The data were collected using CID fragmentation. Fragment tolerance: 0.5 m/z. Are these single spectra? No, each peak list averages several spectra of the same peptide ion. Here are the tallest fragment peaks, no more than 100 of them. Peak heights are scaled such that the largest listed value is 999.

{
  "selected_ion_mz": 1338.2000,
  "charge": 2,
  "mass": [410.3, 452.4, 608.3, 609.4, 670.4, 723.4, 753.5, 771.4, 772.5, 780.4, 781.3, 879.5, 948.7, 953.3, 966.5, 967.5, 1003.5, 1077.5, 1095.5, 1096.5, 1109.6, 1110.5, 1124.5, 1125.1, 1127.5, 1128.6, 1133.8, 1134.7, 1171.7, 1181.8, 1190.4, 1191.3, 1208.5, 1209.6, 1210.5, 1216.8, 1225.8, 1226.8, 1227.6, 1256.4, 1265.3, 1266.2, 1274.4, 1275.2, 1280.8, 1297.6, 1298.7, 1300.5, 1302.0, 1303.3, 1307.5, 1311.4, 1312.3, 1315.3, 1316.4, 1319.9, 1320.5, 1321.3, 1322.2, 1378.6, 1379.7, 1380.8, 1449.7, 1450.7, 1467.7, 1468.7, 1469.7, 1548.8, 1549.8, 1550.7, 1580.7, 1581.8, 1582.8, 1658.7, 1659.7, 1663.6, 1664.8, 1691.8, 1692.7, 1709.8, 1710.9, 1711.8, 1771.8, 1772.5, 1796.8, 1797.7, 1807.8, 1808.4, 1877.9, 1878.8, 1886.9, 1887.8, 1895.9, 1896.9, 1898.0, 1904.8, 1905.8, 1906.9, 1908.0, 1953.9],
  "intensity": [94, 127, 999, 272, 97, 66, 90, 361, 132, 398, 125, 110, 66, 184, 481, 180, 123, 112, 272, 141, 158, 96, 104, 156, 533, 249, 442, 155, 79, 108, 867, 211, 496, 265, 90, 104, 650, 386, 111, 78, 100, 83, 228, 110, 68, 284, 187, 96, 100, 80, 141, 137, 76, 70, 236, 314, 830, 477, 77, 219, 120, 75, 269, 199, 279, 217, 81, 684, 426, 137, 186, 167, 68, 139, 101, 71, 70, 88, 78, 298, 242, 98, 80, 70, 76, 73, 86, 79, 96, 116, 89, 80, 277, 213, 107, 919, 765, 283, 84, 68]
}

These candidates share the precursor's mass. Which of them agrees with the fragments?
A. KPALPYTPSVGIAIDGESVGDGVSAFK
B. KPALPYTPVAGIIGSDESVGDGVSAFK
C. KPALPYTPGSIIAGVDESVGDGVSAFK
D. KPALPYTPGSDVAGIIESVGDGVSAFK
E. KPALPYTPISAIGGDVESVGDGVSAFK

The peptide is KPALPYTPGSDVAGIIESVGDGVSAFK (D). Count the b and y ions that match: 26 for A, 32 for B, 28 for C, 35 for D and 25 for E.

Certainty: 99%
Annotated peaks:
b4 410.3
y6 608.3
y6 isotope 609.4
b6 670.4
y7 723.4
b7 771.4
b7 isotope 772.5
y8 780.4
y8 isotope 781.3
y9 879.5
y10 966.5
y10 isotope 967.5
y21²⁺ 1003.5
y11-H2O 1077.5
y11 1095.5
y11 isotope 1096.5
b11-H2O 1109.6
b11 1127.5
b11 isotope 1128.6
y23²⁺ 1133.8
y24²⁺ 1190.4
y12 1208.5
y25²⁺ 1225.8
b26²⁺ or y26-H2O²⁺ 1265.3
b13 1297.6
b13 isotope 1298.7
y14 1378.6
y14 isotope 1379.7
y15 1449.7
b15 1467.7
b15 isotope 1468.7
y16 1548.8
y16 isotope 1549.8
b16 1580.7
b16 isotope 1581.8
b17-H2O 1691.8
b17-H2O isotope 1692.7
b17 1709.8
b17 isotope 1710.9
b18 1796.8
b18 isotope 1797.7
y19 1807.8
b19-H2O 1877.9
b19-H2O isotope 1878.8
y20-H2O 1886.9
y20-H2O isotope 1887.8
b19 1895.9
b19 isotope 1896.9
y20 1904.8
y20 isotope 1905.8